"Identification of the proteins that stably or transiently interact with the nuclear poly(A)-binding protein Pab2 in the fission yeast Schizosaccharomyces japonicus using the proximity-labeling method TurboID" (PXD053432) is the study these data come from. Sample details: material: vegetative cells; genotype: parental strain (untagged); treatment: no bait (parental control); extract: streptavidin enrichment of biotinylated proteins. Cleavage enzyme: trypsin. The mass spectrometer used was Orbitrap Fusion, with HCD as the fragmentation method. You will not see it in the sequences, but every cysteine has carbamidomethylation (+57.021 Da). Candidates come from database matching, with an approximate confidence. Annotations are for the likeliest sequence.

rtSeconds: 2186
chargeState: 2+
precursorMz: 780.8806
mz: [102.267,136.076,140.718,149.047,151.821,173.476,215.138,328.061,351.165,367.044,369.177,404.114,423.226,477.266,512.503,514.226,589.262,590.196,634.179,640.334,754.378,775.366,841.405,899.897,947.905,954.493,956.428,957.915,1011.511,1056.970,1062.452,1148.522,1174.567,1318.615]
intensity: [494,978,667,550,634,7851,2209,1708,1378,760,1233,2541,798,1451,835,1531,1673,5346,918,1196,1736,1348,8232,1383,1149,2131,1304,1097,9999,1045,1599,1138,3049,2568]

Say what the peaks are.
immonium Y at 136.076 | a2 at 215.138 | b4-H2O at 369.177 | y4 at 477.266 | b6-H2O at 589.262 | y5 at 640.334 | y6 at 754.378 | y7 at 841.405 | y8 at 954.493 | y9 at 1011.511 | y10 at 1174.567 | y12 at 1318.615

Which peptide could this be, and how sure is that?
ELGSYGLSNYTQTK 0.99

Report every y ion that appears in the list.
y4, y5, y6, y7, y8, y9, y10 and y12.